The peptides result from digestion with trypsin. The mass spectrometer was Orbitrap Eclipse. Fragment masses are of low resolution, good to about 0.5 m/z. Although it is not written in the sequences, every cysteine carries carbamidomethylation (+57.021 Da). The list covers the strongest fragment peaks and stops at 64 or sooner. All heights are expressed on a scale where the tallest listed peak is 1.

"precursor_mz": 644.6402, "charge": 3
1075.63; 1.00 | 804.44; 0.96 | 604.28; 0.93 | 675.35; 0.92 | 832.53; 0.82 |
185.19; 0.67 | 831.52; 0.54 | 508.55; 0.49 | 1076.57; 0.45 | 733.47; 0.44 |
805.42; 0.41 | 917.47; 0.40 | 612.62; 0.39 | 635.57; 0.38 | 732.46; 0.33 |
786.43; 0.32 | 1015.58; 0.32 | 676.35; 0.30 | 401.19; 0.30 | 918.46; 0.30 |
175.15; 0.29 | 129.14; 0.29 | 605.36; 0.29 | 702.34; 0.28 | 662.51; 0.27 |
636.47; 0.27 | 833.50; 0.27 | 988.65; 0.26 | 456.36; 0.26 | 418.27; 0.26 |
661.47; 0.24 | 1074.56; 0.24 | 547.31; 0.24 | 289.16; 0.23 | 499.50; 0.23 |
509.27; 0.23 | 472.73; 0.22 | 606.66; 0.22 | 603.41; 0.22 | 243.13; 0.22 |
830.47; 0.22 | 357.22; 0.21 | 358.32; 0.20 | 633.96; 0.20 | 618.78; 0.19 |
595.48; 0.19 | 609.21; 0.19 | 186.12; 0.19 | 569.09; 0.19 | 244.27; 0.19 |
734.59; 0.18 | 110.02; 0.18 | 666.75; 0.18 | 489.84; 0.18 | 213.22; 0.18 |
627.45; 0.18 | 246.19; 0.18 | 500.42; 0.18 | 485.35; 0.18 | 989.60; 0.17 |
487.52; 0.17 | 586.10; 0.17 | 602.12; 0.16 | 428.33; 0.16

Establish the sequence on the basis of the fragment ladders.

The 3+ precursor ion, m/z 644.6402, has neutral mass 1930.899 Da.

y series read C-terminus first; origin at water plus a proton (19.018):
y1 175.15: +156.13 = R
y ion 289.16: +114.01 = a mass that would fit N, or G + G
y ion 418.27: +129.11 = E
y ion 547.31: +129.04 = E
y ion 604.28: +56.97 = G
y ion 675.35: +71.07 = A
y ion 804.44: +129.09 = E
y ion 917.47: +113.03 = L/I
y ion 988.65: +71.18 = A
What remains between the final y ion and the whole peptide (MH+)? 943.26 = a stretch of undetermined residues

The b ladder begins at 1.007 (a proton) and is read from the N-terminus:
b ion 603.41: +602.40 = a stretch of undetermined residues
b ion 702.34: +98.93 = V
b ion 830.47: +128.13 = K/Q
b ion 1015.58: +185.11 = tentatively A + N, or G + K/Q, order unknown

Joining the ladders at b 830.47 and y 988.65: 113.79 = N

Together the steps give [602.40 Da]V(K/Q)NALEAGEE[114.01 Da]R, with each open stretch written as its mass. Read L as L or I.

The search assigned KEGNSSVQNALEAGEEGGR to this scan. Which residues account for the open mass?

602.40: KEGNSS, 602.266 by calculation
114.01: GG, 114.043 by calculation
The whole peptide comes to 1930.898 Da, against 1930.899 measured.

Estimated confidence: secure
Fragment ions: 175.15 is y1, 289.16 is y3, 418.27 is y4, 472.73 is b9(2+), 499.50 is b10-18(2+), 508.55 is b10(2+), 547.31 is y5, 603.41 is b6, 604.28 is y6, 605.36 is y6+i, 675.35 is y7, 676.35 is y7+i, 702.34 is b7, 804.44 is y8, 805.42 is y8+i, 830.47 is b8, 917.47 is y9, 918.46 is y9+i, 988.65 is y10, 989.60 is y10+i, 1015.58 is b10